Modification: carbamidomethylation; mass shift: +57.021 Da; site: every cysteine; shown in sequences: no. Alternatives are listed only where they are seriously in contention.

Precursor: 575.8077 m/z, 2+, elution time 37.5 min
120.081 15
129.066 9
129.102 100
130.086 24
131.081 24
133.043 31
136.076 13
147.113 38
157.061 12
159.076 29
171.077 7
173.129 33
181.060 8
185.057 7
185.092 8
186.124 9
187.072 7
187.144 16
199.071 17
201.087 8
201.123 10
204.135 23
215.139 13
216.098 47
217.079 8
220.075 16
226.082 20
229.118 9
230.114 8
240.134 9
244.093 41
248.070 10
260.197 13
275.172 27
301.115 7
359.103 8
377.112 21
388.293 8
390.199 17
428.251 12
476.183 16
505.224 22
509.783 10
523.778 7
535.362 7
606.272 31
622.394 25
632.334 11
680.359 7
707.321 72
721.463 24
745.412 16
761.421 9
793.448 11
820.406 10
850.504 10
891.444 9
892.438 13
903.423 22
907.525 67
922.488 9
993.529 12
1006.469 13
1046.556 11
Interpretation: NEGEVSFKLK
ID confidence: 99%
Next best: none
Modifications: none
Elemental formula: C51H83N13O17
Theoretical neutral mass: 1149.6030 Da
Matched intensity: 38%
Bonds covered: 8 of 9
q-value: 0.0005
Measured neutral mass: 1149.601 Da
Termini: one end was not made by the enzyme
Residues whose order the peaks leave open: N1-E2
Annotated peaks:
120.081 → F immonium
129.102 → y1-H2O
130.086 → y1-NH3
147.113 → y1
216.098 → a2
226.082 → b2-H2O
244.093 → b2
260.197 → y2
301.115 → b3
388.293 → y3
509.783 → y9-H2O++
535.362 → y4
622.394 → y5
721.463 → y6
850.504 → y7
907.525 → y8

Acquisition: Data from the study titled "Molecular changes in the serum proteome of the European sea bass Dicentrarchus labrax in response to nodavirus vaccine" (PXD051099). The sample was taken from Dicentrarchus labrax. Experimental condition: material: blood serum. Proteolytic enzyme: trypsin. What were the spectra measured on? Orbitrap Exploris 480.